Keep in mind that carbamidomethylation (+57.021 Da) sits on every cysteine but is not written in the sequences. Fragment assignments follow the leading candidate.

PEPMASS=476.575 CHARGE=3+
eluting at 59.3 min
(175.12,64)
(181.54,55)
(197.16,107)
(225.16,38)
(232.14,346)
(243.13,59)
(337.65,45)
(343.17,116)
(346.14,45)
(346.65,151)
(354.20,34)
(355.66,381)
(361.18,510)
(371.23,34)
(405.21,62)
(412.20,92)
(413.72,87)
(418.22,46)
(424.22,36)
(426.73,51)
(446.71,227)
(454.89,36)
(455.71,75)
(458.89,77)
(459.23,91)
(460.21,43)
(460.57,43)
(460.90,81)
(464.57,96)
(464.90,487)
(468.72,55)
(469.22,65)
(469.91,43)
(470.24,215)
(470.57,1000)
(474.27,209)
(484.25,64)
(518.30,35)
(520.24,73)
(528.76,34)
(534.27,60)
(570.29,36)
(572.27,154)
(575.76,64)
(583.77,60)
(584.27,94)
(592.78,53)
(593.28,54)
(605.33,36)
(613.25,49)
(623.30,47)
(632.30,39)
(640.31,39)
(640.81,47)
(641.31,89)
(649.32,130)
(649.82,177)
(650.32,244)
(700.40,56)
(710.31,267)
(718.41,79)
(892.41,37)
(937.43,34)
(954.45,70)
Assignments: y1 +R (175.12), y2 +G (232.14), y3 +E (361.18), y4 +L (474.27), y5 +D[Cation:Al] (613.25), y6 +P (710.31), y6^2 (355.66), y7^2 +L (412.20), y8^2 +S (455.71), y11^2 +IEF (650.32), b3 +KIE (371.23), b4 +F (518.30), b5 +S (605.33), b6 +L (718.41), b8 +PD[Cation:Al] (954.45), b9^2 +L (534.27), y3-H2O (343.17), y6-H2O^2 (346.65), y8-H2O (892.41), y8-H2O^2 (446.71), y9-H2O^2 (520.24), y11-H2O^2 (641.31), b2-NH3 (225.16), b3-NH3 (354.20), b6-H2O (700.40), b8-NH3 (937.43), b8-H2O^2 (468.72), b8-NH3^2 (469.22), precursor-H2O^3 (470.57), internal-IE (243.13)
Peptide matches:
#1 KIEFSLPDLEGR, carrying an aluminium ion in place of three protons (+23.958 Da) at an undetermined site - 0.90
Protein match: 26S proteasome regulatory subunit 7 (PSMC2, P35998); Observed mass: 1426.703 Da

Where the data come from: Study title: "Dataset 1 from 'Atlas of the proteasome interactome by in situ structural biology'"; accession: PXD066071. The sample derives from Homo sapiens. Conditions of this sample: treatment: in situ SDA crosslinking with UV; fraction: SEC fraction 9. The protease used was trypsin. The instrument was Orbitrap Eclipse.